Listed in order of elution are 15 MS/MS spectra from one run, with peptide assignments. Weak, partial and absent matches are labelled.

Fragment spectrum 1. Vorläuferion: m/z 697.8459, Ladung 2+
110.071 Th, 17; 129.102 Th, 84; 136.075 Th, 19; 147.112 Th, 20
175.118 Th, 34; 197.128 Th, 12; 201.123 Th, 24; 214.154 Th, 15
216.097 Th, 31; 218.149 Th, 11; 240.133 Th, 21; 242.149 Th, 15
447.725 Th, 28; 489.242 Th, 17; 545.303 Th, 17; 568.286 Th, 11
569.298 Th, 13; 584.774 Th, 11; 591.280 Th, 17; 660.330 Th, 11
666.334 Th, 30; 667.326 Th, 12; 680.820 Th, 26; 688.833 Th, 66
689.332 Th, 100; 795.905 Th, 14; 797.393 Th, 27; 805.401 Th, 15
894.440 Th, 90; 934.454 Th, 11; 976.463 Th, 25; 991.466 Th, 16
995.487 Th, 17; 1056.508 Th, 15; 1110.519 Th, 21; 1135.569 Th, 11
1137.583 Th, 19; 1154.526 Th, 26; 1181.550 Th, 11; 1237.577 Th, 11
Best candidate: RNFPPGQHGNNR isolated at M+1, almost certain, 99%
Identified fragments:
  110.071 H immonium
  175.118 y(1)
  688.833 parent-NH3 2+
  689.332 parent-NH3 2+ isotope
  797.393 b(7)
  934.454 b(8)
  976.463 y(9)
  991.466 b(9)
  1237.577 y(11)

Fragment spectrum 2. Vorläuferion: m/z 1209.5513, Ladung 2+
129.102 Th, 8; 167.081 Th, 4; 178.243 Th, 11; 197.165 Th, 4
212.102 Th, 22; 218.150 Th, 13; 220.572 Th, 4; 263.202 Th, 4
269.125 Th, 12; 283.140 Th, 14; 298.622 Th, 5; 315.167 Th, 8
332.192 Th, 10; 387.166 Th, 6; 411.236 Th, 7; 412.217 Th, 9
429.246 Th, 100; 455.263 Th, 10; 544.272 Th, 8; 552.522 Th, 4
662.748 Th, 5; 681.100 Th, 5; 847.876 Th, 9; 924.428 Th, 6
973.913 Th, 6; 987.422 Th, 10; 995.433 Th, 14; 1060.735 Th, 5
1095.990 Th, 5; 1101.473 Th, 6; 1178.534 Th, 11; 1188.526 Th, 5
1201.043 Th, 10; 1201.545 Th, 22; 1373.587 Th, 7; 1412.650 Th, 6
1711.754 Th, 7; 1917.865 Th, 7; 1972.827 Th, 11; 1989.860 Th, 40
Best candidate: (+26)-QGGYGQQGGYRPHNANYDPNAK, about even, 40%
Identified fragments:
  129.102 y(1)-H2O
  212.102 b(2)
  218.150 y(2)
  269.125 b(3)
  283.140 internal-PNA
  315.167 y(3)-NH3
  332.192 y(3)
  411.236 y(4)-H2O
  412.217 y(4)-NH3
  429.246 y(4)
  544.272 y(5)
  847.876 b(16)-NH3 2+
  995.433 b(18) 2+
  1178.534 b(11)
  1201.043 parent-NH3 2+
  1201.545 parent-NH3 2+ isotope
  1412.650 b(13)
  1711.754 b(16)
  1972.827 b(18)-NH3
  1989.860 b(18)

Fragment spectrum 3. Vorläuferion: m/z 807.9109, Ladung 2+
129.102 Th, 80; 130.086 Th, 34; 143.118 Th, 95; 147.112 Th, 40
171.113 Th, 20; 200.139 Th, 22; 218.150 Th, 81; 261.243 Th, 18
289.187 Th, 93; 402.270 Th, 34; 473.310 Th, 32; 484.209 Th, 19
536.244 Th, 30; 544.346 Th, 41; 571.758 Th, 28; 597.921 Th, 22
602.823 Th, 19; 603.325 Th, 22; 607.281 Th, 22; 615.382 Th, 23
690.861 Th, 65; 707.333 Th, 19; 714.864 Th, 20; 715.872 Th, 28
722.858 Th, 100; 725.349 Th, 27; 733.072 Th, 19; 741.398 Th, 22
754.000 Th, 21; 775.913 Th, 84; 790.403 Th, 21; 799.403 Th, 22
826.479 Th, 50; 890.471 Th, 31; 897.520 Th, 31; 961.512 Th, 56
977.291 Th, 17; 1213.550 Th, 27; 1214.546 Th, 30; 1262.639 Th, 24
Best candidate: (fo)-GVPEDKAM(ox)QAAAIAAK, highly likely, 85%
Identified fragments:
  129.102 y(1)-H2O
  130.086 y(1)-NH3
  147.112 y(1)
  200.139 y(2)-H2O
  218.150 y(2)
  289.187 y(3)
  402.270 y(4)
  473.310 y(5)
  536.244 b(10) 2+
  544.346 y(6)
  571.758 b(11) 2+
  602.823 y(12) 2+
  603.325 y(12) 2+ isotope
  607.281 b(12) 2+
  615.382 y(7)
  707.333 b(7)-H2O
  715.872 y(14) 2+
  725.349 b(7)
  775.913 parent-CH4SO 2+
  799.403 parent-NH3 2+
  826.479 y(9)-CH4SO
  890.471 y(9)
  897.520 y(10)-CH4SO
  961.512 y(10)
  1213.550 b(12)
  1214.546 b(12) isotope
  1262.639 b(13)-CH4SO

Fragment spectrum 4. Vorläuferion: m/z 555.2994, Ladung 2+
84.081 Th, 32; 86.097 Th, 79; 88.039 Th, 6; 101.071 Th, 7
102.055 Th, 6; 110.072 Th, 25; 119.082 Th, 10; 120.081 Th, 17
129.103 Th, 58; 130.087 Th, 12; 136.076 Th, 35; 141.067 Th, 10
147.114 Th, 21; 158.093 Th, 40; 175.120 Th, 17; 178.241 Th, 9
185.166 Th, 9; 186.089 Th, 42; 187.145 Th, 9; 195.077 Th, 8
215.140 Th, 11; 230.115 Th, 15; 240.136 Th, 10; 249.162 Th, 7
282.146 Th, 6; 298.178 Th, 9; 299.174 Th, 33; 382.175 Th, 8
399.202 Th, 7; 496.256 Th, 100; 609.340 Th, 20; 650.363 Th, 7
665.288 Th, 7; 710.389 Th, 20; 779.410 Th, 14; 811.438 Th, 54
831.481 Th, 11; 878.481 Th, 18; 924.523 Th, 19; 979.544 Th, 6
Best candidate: TQVELAQYR isolated at M+2, highly likely, 90%
Identified fragments:
  86.097 L/I immonium
  101.071 Q immonium
  102.055 E immonium
  136.076 Y immonium
  158.093 y(1)-NH3
  175.120 y(1)
  230.115 b(2)
  650.363 y(5)
  779.410 y(6)
  878.481 y(7)

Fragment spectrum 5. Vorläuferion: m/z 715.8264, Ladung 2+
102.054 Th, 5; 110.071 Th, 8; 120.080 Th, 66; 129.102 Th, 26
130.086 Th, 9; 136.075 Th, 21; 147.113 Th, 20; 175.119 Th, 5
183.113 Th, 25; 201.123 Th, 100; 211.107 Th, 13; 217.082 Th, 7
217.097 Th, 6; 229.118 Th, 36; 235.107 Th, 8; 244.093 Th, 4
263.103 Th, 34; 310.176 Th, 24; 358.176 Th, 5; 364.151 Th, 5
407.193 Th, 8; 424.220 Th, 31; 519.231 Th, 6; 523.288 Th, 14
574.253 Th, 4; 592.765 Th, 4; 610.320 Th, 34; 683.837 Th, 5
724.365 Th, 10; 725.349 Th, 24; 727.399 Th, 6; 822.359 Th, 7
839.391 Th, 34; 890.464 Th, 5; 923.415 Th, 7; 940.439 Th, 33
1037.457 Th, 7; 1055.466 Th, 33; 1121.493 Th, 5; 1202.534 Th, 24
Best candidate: EVFDTNN(deam)SVNYK, more likely than not, 75%; EVFDTN(deam)NSVNYK, less likely, 20%
Positional isomers that this scan does not fully resolve.
Identified fragments, assuming the first:
  102.054 a(1)
  120.080 F immonium
  129.102 y(1)-H2O
  130.086 y(1)-NH3
  136.075 Y immonium
  147.113 y(1)
  201.123 a(2)
  211.107 b(2)-H2O
  217.082 internal-DT
  229.118 b(2)
  235.107 internal-FD-CO
  263.103 internal-FD
  310.176 y(2)
  358.176 b(3)-H2O
  364.151 internal-FDT
  407.193 y(3)-NH3
  424.220 y(3)
  519.231 y(9)-H2O 2+
  523.288 y(4)
  574.253 b(5)-H2O
  592.765 y(10)-H2O 2+
  610.320 y(5)
  725.349 y(6)
  822.359 y(7)-NH3
  839.391 y(7)
  923.415 y(8)-NH3
  940.439 y(8)
  1037.457 y(9)-H2O
  1055.466 y(9)
  1202.534 y(10)

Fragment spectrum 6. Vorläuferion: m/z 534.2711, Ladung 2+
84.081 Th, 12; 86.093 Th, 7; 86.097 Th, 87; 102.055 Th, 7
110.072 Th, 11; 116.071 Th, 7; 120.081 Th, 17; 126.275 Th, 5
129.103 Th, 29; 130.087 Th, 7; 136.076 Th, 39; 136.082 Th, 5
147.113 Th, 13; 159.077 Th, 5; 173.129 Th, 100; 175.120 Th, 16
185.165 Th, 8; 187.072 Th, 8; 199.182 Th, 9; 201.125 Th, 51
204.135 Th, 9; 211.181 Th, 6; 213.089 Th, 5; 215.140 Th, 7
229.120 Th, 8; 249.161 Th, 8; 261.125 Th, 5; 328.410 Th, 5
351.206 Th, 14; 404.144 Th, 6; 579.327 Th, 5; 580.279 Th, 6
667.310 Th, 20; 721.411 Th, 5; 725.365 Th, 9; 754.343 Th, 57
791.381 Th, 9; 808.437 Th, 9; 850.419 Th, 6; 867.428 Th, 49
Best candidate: SLLSSNDFGK, almost certain, 99%
Identified fragments:
  84.081 K-NH3 immonium
  86.097 L/I immonium
  120.081 F immonium
  129.103 y(1)-H2O
  130.087 y(1)-NH3
  147.113 y(1)
  173.129 a(2)
  201.125 b(2)
  204.135 y(2)
  351.206 y(3)
  404.144 internal-SSND
  580.279 y(5)
  667.310 y(6)
  754.343 y(7)
  867.428 y(8)

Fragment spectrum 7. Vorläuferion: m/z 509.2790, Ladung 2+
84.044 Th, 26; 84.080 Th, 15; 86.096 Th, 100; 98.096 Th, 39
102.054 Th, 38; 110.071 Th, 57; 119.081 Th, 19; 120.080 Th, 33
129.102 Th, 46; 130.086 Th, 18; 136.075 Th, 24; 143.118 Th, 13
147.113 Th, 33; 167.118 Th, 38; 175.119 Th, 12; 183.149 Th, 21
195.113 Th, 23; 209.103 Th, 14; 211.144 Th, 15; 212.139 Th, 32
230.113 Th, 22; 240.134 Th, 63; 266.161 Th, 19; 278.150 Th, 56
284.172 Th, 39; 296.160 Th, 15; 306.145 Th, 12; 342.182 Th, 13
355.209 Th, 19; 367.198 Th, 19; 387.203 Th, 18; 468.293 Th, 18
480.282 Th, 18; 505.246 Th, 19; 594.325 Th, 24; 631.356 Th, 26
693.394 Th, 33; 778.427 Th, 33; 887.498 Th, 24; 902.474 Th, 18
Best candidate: (+26)-VNFYIAHK, highly likely, 90%
Identified fragments:
  84.080 K-NH3 immonium
  86.096 L/I immonium
  98.096 a(1)
  110.071 H immonium
  120.080 F immonium
  129.102 y(1)-H2O
  130.086 y(1)-NH3
  136.075 Y immonium
  147.113 y(1)
  209.103 internal-AH
  212.139 a(2)
  240.134 b(2)
  266.161 y(2)-H2O
  284.172 y(2)
  355.209 y(3)
  387.203 b(3)
  468.293 y(4)
  631.356 y(5)
  778.427 y(6)

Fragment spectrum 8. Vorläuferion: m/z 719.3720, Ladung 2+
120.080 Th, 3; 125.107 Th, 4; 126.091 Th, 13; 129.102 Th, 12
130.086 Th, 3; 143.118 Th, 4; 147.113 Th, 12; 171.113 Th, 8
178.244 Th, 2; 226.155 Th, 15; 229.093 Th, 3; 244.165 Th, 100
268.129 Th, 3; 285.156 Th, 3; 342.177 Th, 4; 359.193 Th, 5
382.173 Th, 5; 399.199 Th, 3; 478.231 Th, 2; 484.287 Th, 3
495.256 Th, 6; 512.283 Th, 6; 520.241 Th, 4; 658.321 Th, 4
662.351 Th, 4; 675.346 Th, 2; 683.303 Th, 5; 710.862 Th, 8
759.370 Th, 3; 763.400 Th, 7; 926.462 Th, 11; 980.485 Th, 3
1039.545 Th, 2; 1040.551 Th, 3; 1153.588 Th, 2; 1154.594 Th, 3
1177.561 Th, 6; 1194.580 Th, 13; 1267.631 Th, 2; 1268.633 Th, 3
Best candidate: (ac)-KNNLYTGFVDPK, highly likely, 90%
Identified fragments:
  120.080 F immonium
  129.102 y(1)-H2O
  130.086 y(1)-NH3
  143.118 a(1)
  147.113 y(1)
  171.113 b(1)
  226.155 y(2)-H2O
  229.093 internal-NN
  244.165 y(2)
  268.129 b(2)-NH3
  285.156 b(2)
  342.177 internal-NNL
  359.193 y(3)
  382.173 b(3)-NH3
  399.199 b(3)
  484.287 a(4)
  495.256 b(4)-NH3
  512.283 b(4)
  658.321 b(5)-NH3
  662.351 y(6)
  675.346 b(5)
  710.862 parent-NH3 2+
  759.370 b(6)-NH3
  763.400 y(7)
  926.462 y(8)
  980.485 b(8)
  1039.545 y(9)
  1040.551 y(9) isotope
  1153.588 y(10)
  1154.594 y(10) isotope
  1177.561 b(10)-NH3
  1194.580 b(10)
  1267.631 y(11)
  1268.633 y(11) isotope

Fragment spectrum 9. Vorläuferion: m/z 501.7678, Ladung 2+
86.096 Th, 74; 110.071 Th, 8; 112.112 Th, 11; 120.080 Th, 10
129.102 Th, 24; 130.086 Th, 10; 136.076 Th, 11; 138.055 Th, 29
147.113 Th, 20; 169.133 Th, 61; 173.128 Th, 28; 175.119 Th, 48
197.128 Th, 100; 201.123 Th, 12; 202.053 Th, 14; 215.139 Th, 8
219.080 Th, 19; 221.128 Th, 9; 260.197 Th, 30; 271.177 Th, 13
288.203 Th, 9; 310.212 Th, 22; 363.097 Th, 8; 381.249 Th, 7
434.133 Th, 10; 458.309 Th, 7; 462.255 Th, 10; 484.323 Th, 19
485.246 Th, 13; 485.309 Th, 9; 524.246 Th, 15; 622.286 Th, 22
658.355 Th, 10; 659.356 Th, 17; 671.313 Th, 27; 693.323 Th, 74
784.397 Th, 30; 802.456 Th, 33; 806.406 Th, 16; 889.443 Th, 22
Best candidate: (+26)-LGIAC(cam)SDLK, about even, 60%
Identified fragments:
  86.096 L/I immonium
  112.112 a(1)
  129.102 y(1)-H2O
  130.086 y(1)-NH3
  147.113 y(1)
  169.133 a(2)
  197.128 b(2)
  260.197 y(2)
  310.212 b(3)
  363.097 internal-C(cam)SD
  381.249 b(4)
  434.133 internal-AC(cam)SD
  462.255 y(4)
  622.286 y(5)
  693.323 y(6)
  806.406 y(7)

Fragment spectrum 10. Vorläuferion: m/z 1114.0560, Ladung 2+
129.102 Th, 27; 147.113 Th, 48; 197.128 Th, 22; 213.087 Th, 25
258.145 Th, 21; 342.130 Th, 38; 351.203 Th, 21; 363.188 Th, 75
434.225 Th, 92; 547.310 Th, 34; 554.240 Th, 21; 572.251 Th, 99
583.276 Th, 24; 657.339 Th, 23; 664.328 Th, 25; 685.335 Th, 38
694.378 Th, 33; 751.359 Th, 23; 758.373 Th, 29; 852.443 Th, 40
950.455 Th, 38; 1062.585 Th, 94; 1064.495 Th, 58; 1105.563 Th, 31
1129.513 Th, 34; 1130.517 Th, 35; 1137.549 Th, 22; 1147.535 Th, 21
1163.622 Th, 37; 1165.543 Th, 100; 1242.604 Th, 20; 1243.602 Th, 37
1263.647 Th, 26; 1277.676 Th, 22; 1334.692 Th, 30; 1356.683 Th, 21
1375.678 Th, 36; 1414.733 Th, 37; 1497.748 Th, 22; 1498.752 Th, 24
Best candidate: (+26)-IGTC(cam)GGLQHNTPIGTFIASEK, more likely than not, 80%
Identified fragments:
  129.102 y(1)-H2O
  147.113 y(1)
  197.128 b(2)
  258.145 y(2)-H2O
  363.188 y(3)
  434.225 y(4)
  547.310 y(5)
  554.240 b(6)-H2O
  572.251 b(6)
  583.276 b(11) 2+
  657.339 a(7)
  685.335 b(7)
  694.378 y(6)
  758.373 b(15)-H2O 2+
  852.443 y(8)
  950.455 b(9)
  1062.585 y(10)
  1064.495 b(10)
  1137.549 a(11)
  1147.535 b(11)-H2O
  1163.622 y(11)
  1165.543 b(11)
  1277.676 y(12)
  1375.678 b(13)
  1414.733 y(13)

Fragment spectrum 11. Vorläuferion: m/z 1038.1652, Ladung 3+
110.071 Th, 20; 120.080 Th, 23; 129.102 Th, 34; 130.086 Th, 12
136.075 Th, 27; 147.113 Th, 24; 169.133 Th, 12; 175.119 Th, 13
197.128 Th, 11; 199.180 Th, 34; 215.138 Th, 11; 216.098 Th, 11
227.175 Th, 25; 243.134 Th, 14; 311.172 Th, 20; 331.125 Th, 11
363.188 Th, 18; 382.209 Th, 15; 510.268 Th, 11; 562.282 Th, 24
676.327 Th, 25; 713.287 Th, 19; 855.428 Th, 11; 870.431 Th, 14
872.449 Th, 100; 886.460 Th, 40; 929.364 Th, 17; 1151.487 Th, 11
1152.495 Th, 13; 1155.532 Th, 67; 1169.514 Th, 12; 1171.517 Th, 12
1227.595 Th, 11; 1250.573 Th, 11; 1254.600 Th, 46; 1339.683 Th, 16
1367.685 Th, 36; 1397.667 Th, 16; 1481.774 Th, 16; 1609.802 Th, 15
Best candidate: IITDYRDYDVLIEGNTDN(deam)VPINSQSEK, less likely, 30%; IITDYRDYDVLIEGN(deam)TDNVPINSQSEK, less likely, 25%; IITDYRDYDVLIEGNTDNVPIN(deam)SQSEK, less likely, 20%; IITDYRDYDVLIEGNTDNVPINSQ(deam)SEK, less likely, 10%
Identified fragments, assuming the first:
  129.102 y(1)-H2O
  130.086 y(1)-NH3
  136.075 Y immonium
  147.113 y(1)
  199.180 a(2)
  227.175 b(2)
  331.125 internal-NTD
  363.188 y(3)
  1155.532 b(9)
  1254.600 b(10)
  1339.683 a(11)
  1367.685 b(11)
  1609.802 b(13)

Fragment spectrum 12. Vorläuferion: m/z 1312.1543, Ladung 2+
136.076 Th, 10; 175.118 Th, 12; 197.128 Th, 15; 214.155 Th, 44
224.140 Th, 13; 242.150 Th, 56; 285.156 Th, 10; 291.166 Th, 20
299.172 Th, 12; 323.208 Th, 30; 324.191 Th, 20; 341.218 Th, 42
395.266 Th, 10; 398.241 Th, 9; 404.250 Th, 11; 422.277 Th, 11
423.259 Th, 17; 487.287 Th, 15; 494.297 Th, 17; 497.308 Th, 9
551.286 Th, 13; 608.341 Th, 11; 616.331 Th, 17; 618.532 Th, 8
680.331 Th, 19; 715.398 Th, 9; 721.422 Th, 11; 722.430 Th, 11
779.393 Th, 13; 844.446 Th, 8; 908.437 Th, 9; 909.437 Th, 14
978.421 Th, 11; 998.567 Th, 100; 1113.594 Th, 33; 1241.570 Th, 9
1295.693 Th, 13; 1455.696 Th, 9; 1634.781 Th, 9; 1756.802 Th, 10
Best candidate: QIVVANLEGYQEQELEVEM(ox)ISGK isolated at M+1, highly likely, 85%
Identified fragments:
  136.076 Y immonium
  214.155 a(2)
  224.140 b(2)-H2O
  242.150 b(2)
  285.156 internal-VAN
  291.166 y(3)
  299.172 internal-ANL
  323.208 b(3)-H2O
  324.191 b(3)-NH3
  341.218 b(3)
  398.241 internal-VANL
  404.250 y(4)
  422.277 b(4)-H2O
  423.259 b(4)-NH3
  487.287 y(5)-CH4SO
  494.297 b(5)-NH3
  551.286 y(5)
  608.341 b(6)-NH3
  616.331 y(6)-CH4SO
  680.331 y(6)
  715.398 y(7)-CH4SO
  721.422 b(7)-NH3
  722.430 b(7)-NH3 isotope
  779.393 y(7)
  844.446 y(8)-CH4SO
  908.437 y(8)
  909.437 y(8) isotope
  1634.781 y(14)-CH4SO

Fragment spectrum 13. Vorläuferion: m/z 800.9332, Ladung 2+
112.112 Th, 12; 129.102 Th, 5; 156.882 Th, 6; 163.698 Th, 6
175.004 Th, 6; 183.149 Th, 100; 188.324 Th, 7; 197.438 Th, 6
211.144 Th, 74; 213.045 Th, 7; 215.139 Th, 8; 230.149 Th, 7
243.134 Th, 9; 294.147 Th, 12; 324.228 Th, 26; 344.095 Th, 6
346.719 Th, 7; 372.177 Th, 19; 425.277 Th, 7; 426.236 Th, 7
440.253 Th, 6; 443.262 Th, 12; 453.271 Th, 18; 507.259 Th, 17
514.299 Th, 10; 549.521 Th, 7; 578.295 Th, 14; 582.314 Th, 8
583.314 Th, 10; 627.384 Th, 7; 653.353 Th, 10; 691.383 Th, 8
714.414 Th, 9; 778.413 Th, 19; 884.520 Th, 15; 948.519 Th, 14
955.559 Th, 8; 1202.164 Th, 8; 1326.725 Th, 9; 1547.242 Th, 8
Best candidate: (+26)-AILEEAGISLANVM(ox)K, highly likely, 90%
Identified fragments:
  129.102 y(1)-H2O
  183.149 a(2)
  211.144 b(2)
  215.139 internal-LE-CO
  230.149 y(2)-CH4SO
  243.134 internal-LE
  294.147 y(2)
  324.228 b(3)
  372.177 internal-LEE
  425.277 a(4)
  443.262 y(4)-CH4SO
  453.271 b(4)
  507.259 y(4)
  514.299 y(5)-CH4SO
  578.295 y(5)
  582.314 b(5)
  627.384 y(6)-CH4SO
  653.353 b(6)
  691.383 y(6)
  714.414 y(7)-CH4SO
  778.413 y(7)
  884.520 y(9)-CH4SO
  948.519 y(9)
  955.559 y(10)-CH4SO
  1326.725 y(13)-CH4SO

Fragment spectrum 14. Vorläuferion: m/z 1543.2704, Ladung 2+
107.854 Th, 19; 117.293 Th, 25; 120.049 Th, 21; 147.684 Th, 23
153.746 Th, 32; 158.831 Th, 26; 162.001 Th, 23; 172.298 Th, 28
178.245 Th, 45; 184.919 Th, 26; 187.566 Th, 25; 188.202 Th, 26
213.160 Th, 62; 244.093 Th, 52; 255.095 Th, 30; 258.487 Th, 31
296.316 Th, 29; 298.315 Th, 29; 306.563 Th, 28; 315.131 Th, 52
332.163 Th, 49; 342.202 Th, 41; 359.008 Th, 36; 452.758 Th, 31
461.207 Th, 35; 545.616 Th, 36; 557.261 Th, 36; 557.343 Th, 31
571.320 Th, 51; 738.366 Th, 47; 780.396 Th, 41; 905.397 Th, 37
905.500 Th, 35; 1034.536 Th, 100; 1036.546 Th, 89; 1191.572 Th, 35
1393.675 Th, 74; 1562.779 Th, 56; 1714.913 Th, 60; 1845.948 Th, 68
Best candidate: VLEVNEALEDQPELINQDPYANW(diox)ILK, less likely, 35%
Identified fragments:
  213.160 b(2)
  315.131 internal-NEA
  332.163 internal-PYA
  342.202 b(3)
  738.366 b(7)-NH3
  1036.546 y(8)
  1393.675 y(11)
  1845.948 y(15)

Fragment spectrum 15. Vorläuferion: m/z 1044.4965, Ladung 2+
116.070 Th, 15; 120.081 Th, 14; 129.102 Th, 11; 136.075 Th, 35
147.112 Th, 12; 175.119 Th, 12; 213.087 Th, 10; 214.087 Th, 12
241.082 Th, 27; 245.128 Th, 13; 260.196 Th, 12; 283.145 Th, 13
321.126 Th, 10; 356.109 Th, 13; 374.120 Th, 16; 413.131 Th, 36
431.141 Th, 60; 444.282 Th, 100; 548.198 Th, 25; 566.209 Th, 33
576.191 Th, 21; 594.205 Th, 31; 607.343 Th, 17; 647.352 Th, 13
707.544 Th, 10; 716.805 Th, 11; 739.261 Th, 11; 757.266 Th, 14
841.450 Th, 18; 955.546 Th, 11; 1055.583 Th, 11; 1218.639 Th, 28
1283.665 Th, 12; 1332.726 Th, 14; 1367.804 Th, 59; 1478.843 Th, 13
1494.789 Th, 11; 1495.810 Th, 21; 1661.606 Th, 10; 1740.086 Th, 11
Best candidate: (ac)-TDDGYYIYTLFSYPSIK, more likely than not, 80%
Identified fragments:
  116.070 a(1)
  120.081 F immonium
  129.102 y(1)-H2O
  136.075 Y immonium
  147.112 y(1)
  241.082 b(2)-H2O
  260.196 y(2)
  356.109 b(3)-H2O
  374.120 b(3)
  413.131 b(4)-H2O
  431.141 b(4)
  444.282 y(4)
  566.209 a(5)
  576.191 b(5)-H2O
  594.205 b(5)
  607.343 y(5)
  739.261 b(6)-H2O
  757.266 b(6)
  841.450 y(7)
  1055.583 y(9)
  1218.639 y(10)
  1494.789 y(12)

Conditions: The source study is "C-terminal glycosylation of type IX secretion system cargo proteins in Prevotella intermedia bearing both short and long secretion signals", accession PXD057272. The sample under study is from Prevotella intermedia ATCC 25611 = DSM 20706. Conditions of this sample: strain: ATCC 25611; medium: brain-heart infusion and tryptic soy broth with hemin, vitamin K and cysteine; time: 24 h growth. Proteolysis: trypsin. Acquisition instrument: Orbitrap Fusion Lumos.